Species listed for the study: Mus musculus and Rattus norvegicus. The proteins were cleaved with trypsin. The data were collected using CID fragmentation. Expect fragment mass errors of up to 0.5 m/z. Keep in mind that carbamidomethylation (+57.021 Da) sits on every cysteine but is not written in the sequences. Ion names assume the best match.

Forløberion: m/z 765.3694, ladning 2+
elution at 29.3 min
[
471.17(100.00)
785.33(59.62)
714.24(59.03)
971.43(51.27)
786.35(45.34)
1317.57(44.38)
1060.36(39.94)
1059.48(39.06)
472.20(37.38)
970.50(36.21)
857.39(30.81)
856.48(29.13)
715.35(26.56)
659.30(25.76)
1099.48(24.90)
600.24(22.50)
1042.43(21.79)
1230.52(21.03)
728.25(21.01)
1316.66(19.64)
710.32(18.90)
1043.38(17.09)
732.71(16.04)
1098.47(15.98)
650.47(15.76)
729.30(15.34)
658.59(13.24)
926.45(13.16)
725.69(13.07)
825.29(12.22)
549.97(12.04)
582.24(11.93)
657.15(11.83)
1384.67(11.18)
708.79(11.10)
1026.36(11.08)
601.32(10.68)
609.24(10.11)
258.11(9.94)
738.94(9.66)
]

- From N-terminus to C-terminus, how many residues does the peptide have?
  14 amino acid residues.

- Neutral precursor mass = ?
  Neutral mass: 1528.724 Da; formula: (m/z − 1.00728) × 2.

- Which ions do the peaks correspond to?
  * 471.17 = y4
* 600.24 = y5 +E
* 714.24 = y6 +N
* 785.33 = y7 +A
* 856.48 = y8 +A
* 970.50 = y9 +N
* 1098.47 = y10 +Q
* 549.97 = y10++
* 1316.66 = y12 +SM
* 708.79 = y13++ +V
* 1059.48 = b10
* 258.11 = y2-NH3
* 582.24 = y5-H2O
* 657.15 = b6-NH3
* 728.25 = b7-NH3
* 1042.43 = b10-NH3
* 472.20 = y4 isotope
* 601.32 = y5 isotope
* 715.35 = y6 isotope
* 1043.38 = b10-NH3 isotope

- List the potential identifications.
  NVSMQNAANEPVQK - 99%

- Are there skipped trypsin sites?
  The peptide contains none.

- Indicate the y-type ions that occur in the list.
  y4, y5, y6, y7, y8, y9, y10, y12 and y13.

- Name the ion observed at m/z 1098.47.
  The peak at m/z 1098.47 comes from y10, that is, the last 10 residues (QNAANEPVQK), charge 1+.

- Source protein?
  Vacuolar protein sorting 13D (Vps13d, B1ART2, Mus musculus), residues 179 to 192 (other genes whose proteins hold it: 2).